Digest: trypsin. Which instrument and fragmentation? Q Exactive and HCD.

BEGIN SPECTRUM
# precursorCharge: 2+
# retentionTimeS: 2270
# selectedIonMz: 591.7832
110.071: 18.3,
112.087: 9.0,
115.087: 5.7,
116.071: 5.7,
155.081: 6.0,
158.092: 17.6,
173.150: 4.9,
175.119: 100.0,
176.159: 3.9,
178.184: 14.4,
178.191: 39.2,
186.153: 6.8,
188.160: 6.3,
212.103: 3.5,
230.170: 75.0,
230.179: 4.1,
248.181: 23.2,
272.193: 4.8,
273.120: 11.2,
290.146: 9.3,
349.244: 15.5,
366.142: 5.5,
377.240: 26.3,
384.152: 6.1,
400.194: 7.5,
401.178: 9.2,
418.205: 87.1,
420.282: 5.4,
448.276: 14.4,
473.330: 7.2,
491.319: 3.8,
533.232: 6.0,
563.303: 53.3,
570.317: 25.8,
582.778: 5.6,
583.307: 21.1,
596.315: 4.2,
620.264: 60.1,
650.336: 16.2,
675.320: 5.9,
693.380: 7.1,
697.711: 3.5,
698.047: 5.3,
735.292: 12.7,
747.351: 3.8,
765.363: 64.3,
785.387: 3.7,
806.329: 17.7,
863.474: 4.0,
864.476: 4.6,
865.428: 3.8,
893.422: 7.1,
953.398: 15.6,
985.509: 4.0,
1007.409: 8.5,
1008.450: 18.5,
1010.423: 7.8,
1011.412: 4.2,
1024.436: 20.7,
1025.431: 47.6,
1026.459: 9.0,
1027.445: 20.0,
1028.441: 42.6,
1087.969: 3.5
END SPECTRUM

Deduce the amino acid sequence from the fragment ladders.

The precursor is at m/z 591.7832, its charge is 2+, and its neutral mass is 1181.552 Da.

y series (read from the C-terminus; start 19.018, water plus a proton):
y1 175.119: +156.101 = R
y2 290.146: +115.027 = D
y3 418.205: +128.059 = Q
y4 533.232: +115.027 = D
y5 620.264: +87.032 = S
y6 735.292: +115.028 = D
y7 806.329: +71.037 = A
From the final y ion to the whole peptide (MH+): 376.23 = F with the terminal +229.16

Take a proton (1.007) as the start and read the b series from the N-terminus:
b1 377.240: +376.233 = F with the terminal +229.16
b2 448.276: +71.036 = A
b3 563.303: +115.027 = D
b4 650.336: +87.033 = S
b5 765.363: +115.027 = D
b6 893.422: +128.059 = Q
b7 1008.450: +115.028 = D
From the end of the b ladder to the whole peptide (MH+, less water): 156.10 = R

Assigned peptide (tmt)-FADSDQDR, theoretical mass 1181.552 Da.

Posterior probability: 0.99
Marked peaks: [(175.119, "y1+"), (418.205, "y3+"), (230.170, "whole tag"), (765.363, "b5+"), (620.264, "y5+"), (563.303, "b3+"), (377.240, "b1+"), (1008.450, "b7+"), (806.329, "y7+"), (158.092, "y1-NH3+"), (650.336, "b4+"), (349.244, "a1+"), (448.276, "b2+"), (735.292, "y6+"), (273.120, "y2-NH3+"), (290.146, "y2+"), (401.178, "y3-NH3+"), (112.087, "imm. R-NH3"), (400.194, "y3-H2O+"), (893.422, "b6+"), (533.232, "y4+"), (582.778, "prec-H2O++"), (420.282, "a2+"), (747.351, "b5-H2O+"), (865.428, "a6+")]